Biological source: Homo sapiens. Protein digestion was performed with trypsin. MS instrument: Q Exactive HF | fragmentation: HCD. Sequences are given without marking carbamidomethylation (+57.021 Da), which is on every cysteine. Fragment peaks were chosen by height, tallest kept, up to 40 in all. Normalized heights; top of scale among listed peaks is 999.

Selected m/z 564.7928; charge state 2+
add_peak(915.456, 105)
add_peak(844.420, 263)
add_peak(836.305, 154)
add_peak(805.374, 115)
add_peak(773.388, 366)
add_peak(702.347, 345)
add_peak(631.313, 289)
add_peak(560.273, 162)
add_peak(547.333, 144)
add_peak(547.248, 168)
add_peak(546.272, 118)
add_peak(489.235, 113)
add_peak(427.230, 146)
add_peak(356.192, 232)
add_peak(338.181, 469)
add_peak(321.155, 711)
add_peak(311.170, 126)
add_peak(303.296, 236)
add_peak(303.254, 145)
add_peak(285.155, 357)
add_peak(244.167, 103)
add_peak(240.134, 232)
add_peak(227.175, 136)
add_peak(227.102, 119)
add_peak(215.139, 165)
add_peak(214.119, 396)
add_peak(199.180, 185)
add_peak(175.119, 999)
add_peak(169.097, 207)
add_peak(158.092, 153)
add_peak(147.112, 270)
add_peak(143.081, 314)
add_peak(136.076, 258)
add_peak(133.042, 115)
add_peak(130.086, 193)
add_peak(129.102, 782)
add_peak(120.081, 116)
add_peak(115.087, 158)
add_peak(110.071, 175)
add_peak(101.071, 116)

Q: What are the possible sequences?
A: AAAAAAAAAGEGAR, 99%

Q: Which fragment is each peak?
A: 115.087 (a2); 143.081 (b2); 158.092 (y1-17); 175.119 (y1); 214.119 (b3); 285.155 (b4); 338.181 (b5-18); 356.192 (b5); 427.230 (b6); 489.235 (y5); 560.273 (y6); 631.313 (y7); 702.347 (y8); 773.388 (y9); 844.420 (y10); 915.456 (y11)

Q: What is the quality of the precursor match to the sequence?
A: Taking 564.7914 as the calculated m/z, the error equals +2.4 ppm.

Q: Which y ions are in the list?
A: y1, y5, y6, y7, y8, y9, y10 and y11.

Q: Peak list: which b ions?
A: b2, b3, b4, b5 and b6.

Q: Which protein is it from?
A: Magnesium transporter NIPA1 (NIPA1, Q7RTP0), residues 8 to 21.